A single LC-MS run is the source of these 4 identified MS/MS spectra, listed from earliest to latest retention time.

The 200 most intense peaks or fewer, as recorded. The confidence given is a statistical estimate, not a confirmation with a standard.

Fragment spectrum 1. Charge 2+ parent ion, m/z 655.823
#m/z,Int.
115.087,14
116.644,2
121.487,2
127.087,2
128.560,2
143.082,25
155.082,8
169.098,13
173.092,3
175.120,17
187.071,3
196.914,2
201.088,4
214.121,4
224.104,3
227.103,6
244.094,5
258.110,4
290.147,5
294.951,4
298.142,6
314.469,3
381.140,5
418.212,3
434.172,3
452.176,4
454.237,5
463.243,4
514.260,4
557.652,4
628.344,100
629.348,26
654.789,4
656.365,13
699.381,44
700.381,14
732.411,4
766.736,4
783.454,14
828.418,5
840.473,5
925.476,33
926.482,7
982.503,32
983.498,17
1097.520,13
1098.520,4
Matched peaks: a2 = 115.087, internal-GP-CO = 127.087, b2 = 143.082, internal-GP = 155.082, internal-AP = 169.098, internal-EA-CO = 173.092, y1 = 175.120, internal-AD = 187.071, internal-EA = 201.088, b3 = 214.121, internal-PE = 227.103, internal-QD = 244.094, internal-AAD = 258.110, y2 = 290.147, internal-PEA = 298.142, y3 = 418.212, y8-H2O++ = 454.237, y8++ = 463.243, y4-NH3 = 514.260, y5 = 628.344, y5 isotope = 629.348, y6 = 699.381, y6 isotope = 700.381, y7 = 828.418, y8 = 925.476, y8 isotope = 926.482, y9 = 982.503, y9 isotope = 983.498, y10 = 1097.520, y10 isotope = 1098.520
Potential peptides:
1. AAADGPEAPLQDR | 0.99
Intensity explained: 85%

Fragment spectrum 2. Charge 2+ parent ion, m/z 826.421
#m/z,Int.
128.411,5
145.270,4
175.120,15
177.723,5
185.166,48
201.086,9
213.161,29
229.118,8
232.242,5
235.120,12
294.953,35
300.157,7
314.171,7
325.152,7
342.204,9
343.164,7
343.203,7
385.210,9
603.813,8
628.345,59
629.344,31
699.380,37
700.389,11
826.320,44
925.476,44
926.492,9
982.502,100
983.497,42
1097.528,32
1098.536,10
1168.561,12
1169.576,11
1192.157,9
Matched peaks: y1 = 175.120, a2 = 185.166, internal-EA = 201.086, b2 = 213.161, internal-VE = 229.118, internal-VEA = 300.157, b3 = 342.204, internal-EAAA = 343.164, y5 = 628.345, y5 isotope = 629.344, y6 = 699.380, y6 isotope = 700.389, y8 = 925.476, y9 = 982.502, y9 isotope = 983.497, y10 = 1097.528, y10 isotope = 1098.536, y11 = 1168.561
Potential peptides:
1. LVEAAADGPEAPLQDR | 0.99
Intensity explained: 74%

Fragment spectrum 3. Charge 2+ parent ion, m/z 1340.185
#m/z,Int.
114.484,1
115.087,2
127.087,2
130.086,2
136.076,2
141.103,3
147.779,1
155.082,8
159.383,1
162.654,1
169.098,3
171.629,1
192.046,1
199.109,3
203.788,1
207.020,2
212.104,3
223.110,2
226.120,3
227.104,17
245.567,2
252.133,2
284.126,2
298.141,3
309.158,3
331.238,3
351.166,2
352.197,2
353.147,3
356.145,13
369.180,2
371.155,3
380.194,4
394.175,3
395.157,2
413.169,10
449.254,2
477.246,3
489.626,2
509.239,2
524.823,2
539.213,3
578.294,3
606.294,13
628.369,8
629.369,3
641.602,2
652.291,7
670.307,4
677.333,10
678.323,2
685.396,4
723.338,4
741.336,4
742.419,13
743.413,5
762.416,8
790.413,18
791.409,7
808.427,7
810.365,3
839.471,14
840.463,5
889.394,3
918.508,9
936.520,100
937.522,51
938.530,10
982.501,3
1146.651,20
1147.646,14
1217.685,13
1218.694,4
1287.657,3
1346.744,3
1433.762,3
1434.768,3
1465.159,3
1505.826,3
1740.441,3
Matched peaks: internal-GP-CO = 127.087, y1-NH3 = 130.086, imm(Y) = 136.076, internal-AP-CO = 141.103, internal-GP = 155.082, internal-AP = 169.098, internal-PE-CO = 199.109, internal-PGG = 212.104, internal-GPA = 226.120, internal-PE = 227.104, internal-PPG = 252.133, internal-GPE = 284.126, internal-EAP = 298.141, internal-PPGG = 309.158, y3 = 331.238, internal-PEE = 356.145, internal-PAEA = 369.180, internal-SGPE = 371.155, internal-PGGPA = 380.194, internal-GPEE = 413.169, internal-PPGGPA = 477.246, internal-PGGPAE = 509.239, y6 = 628.369, y6 isotope = 629.369, y7 = 685.396, b8-H2O = 723.338, b8 = 741.336, y8 = 742.419, b9-H2O = 810.365, y9 = 839.471, y10-H2O = 918.508, y10 = 936.520, y10 isotope = 937.522, y10 2nd isotope = 938.530, y12 = 1146.651, y12 isotope = 1147.646, y13 = 1217.685, y13 isotope = 1218.694, y14 = 1346.744, y15 = 1433.762, y15 isotope = 1434.768
Potential peptides:
1. ASGPEEGLSYLAASEAPLPPGGPAEAIK | 0.90
Intensity explained: 72%

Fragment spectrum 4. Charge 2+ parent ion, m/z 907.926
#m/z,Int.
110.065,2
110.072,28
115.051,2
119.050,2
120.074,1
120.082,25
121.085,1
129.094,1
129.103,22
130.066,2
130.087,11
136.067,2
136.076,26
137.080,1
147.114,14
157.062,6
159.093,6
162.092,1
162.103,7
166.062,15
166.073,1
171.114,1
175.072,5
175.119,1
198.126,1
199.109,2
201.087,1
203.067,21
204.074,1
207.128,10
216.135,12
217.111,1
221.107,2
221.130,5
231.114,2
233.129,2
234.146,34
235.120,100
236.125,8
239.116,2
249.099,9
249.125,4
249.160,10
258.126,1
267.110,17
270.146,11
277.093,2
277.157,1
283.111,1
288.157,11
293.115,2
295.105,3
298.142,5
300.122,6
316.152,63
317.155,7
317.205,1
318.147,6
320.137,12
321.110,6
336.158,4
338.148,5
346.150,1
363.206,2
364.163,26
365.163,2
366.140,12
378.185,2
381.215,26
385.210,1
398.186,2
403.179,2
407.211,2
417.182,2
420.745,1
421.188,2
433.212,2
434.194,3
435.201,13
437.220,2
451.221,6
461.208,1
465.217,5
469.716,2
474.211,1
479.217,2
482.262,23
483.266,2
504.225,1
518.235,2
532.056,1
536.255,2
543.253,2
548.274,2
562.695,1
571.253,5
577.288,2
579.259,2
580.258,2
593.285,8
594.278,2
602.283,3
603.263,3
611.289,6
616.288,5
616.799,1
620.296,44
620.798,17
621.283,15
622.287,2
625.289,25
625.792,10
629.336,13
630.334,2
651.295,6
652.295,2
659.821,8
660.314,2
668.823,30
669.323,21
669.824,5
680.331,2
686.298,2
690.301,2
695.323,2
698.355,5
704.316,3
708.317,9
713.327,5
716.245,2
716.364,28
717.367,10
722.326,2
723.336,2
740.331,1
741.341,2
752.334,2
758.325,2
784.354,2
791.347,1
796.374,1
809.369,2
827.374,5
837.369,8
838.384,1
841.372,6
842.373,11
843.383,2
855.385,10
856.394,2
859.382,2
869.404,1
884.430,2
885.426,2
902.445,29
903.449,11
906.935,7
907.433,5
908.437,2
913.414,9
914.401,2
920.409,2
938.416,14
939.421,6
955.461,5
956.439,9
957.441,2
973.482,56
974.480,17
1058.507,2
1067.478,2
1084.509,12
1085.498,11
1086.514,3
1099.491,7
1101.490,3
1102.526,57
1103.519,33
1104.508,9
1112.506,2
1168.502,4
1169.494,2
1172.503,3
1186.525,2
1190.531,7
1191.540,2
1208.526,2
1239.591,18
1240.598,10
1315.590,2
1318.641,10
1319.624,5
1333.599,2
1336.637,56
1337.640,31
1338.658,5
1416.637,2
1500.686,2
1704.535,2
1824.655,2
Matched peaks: imm(H) = 110.072, imm(F) = 120.082, imm(F) isotope = 121.085, y1-H2O = 129.103, y1-NH3 = 130.087, imm(Y) = 136.076, imm(Y) isotope = 137.080, y1 = 147.114, imm(W) = 159.093, a2 = 175.072, internal-EA = 201.087, b2 = 203.067, y2-H2O = 216.135, internal-FT-CO = 221.130, internal-FT-H2O = 231.114, y2 = 234.146, internal-PH = 235.120, internal-PH isotope = 236.125, internal-HE-CO = 239.116, internal-HE-H2O = 249.099, internal-FT = 249.125, internal-LY-CO = 249.160, internal-AW = 258.126, internal-HE = 267.110, internal-LY = 277.157, a3 = 288.157, b3-H2O = 298.142, b3 = 316.152, b3 isotope = 317.155, internal-SFT-H2O = 318.147, internal-HEA-H2O = 320.137, internal-SFT = 336.158, internal-HEA = 338.148, internal-PHE-H2O = 346.150, y3-H2O = 363.206, internal-PHE = 364.163, internal-PHE isotope = 365.163, y3 = 381.215, internal-YPH = 398.186, internal-WSF-H2O = 403.179, internal-WSF = 421.188, internal-PHEA = 435.201, a4 = 451.221, b4-H2O = 461.208, b4 = 479.217, y4 = 482.262, y4 isotope = 483.266, y9-NH3++ = 543.253, y10-H2O++ = 611.289, y10++ = 620.296, y10++ isotope = 620.798, internal-PHEAW = 621.283, internal-PHEAW isotope = 622.287, y5 = 629.336, y5 isotope = 630.334, y11-H2O++ = 659.821, y11++ = 668.823, y11++ isotope = 669.323, y11++ 2nd isotope = 669.824, b6-H2O = 695.323, y6-H2O = 698.355, internal-PHEAWS = 708.317, b6 = 713.327, y6 = 716.364, y6 isotope = 717.367, b7 = 842.373, b7 isotope = 843.383, y7-H2O = 884.430, y7-H2O isotope = 885.426, y7 = 902.445, y7 isotope = 903.449, b8 = 913.414, y8 = 973.482, y8 isotope = 974.480, y9-H2O = 1084.509, y9-NH3 = 1085.498, b9 = 1099.491, y9 = 1102.526, b10-H2O = 1168.502, b10 = 1186.525, y10 = 1239.591, y10 isotope = 1240.598, b11-H2O = 1315.590, y11-NH3 = 1319.624, b11 = 1333.599, y11 = 1336.637, y11 isotope = 1337.640, b12-H2O = 1416.637
Potential peptides:
1. SDLYPHEAWSFTFSK | 0.99
Intensity explained: 73%

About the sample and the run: The sample was obtained from Homo sapiens. Method used for fragmentation: HCD.